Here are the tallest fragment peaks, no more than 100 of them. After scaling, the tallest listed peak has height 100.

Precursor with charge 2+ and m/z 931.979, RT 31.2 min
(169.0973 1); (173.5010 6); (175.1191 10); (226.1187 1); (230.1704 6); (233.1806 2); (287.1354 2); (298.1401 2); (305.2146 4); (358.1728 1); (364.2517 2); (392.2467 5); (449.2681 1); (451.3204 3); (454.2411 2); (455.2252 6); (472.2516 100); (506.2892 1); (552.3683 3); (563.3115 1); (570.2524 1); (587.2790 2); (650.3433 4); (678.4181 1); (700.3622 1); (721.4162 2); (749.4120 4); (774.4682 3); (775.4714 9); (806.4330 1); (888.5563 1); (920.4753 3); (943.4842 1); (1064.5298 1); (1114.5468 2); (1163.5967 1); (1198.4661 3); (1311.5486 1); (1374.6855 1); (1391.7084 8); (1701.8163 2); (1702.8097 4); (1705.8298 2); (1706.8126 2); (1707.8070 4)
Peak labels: 175.12 [y1 +R]; 472.25 [y4 +PAE]; 587.28 [y5 +D]; 700.36 [y6 +L]; 943.48 [y9 +GSV]; 1114.55 [y11 +GN]; 392.25 [b1 +[TMTpro]-S]; 449.27 [b2 +G]; 506.29 [b3 +G]; 563.31 [b4 +G]; 650.34 [b5 +S]; 749.41 [b6 +V]; 806.43 [b7 +G]; 920.48 [b8 +N]; 1064.53 [b10 +GS]; 1163.60 [b11 +V]; 1391.71 [b13 +LD]; 287.14 [y2-NH3]; 358.17 [y3-NH3]; 454.24 [y4-H2O]; 455.23 [y4-NH3]; 570.25 [y5-NH3]; 1374.69 [b13-NH3]; 364.25 [a1]; 721.42 [a6]; 169.10 [internal-PA]; 298.14 [internal-PAE]; 305.21 [tag ion]
Suggested sequence: [TMTpro]-SGGGSVGNGSVLDPAER
Match confidence: almost certain, 99%
Mods: a TMTpro tag on the N-terminus; Elemental formula: C70[13C]7H128N22[15N]2O29; Monoisotopic mass: 1861.9455 Da; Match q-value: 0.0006; Measured neutral mass: 1861.943 Da; Order not fixed by the main ion series: G9-S10, P14-E16

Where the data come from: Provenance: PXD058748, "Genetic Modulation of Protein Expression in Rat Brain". In terms of species, the sample is from Rattus norvegicus. Experimental condition: material: whole brain. Proteolytic enzyme: trypsin. Data were collected with HCD fragmentation on Orbitrap Fusion.